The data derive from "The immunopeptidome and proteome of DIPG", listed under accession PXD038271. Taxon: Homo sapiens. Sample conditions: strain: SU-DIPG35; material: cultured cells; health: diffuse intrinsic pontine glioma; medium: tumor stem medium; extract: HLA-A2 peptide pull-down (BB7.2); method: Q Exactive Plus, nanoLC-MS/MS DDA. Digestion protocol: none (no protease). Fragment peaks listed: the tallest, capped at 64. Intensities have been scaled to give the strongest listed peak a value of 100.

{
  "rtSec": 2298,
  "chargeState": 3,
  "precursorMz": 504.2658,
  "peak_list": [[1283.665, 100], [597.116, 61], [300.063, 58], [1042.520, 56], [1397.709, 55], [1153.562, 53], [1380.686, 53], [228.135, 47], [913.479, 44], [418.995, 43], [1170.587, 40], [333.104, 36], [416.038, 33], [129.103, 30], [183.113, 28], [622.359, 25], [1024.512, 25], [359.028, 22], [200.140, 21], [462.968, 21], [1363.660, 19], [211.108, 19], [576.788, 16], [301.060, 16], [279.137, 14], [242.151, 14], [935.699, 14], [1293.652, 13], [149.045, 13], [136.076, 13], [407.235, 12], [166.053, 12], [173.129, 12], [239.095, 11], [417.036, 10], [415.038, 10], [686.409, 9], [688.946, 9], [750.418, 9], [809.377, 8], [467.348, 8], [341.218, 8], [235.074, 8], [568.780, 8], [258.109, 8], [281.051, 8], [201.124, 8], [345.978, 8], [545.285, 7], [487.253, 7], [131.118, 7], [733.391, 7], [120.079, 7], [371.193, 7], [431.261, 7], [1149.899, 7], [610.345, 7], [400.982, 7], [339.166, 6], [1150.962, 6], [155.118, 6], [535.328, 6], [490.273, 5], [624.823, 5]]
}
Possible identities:
  LNLQEYQSKKLM(+15.99) (near certain, 99%)
Modifications: oxidation on M12; Molecular formula: C66H111N17O21S; Explained intensity: 52%; Bond coverage: 11 of 11; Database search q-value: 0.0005; Taxon: Homo sapiens; Measured neutral mass: 1509.776 Da; Residues the ladder does not order: none
Fragment ions: 166.053 = y1 | 279.137 = y2 | 407.235 = y3 | 535.328 = y4 | 622.359 = y5 | 750.418 = y6 | 913.479 = y7 | 1042.520 = y8 | 1170.587 = y9 | 1283.665 = y10 | 1397.709 = y11 | 228.135 = b2 | 341.218 = b3 | 733.391 = y6-NH3 | 1024.512 = y8-H2O | 1153.562 = y9-NH3 | 576.788 = y9-H2O++ | 1380.686 = y11-NH3 | 211.108 = b2-NH3 | 200.140 = a2 | 242.151 = int. LQ | 258.109 = int. QE | 371.193 = int. LQE | 136.076 = Y immonium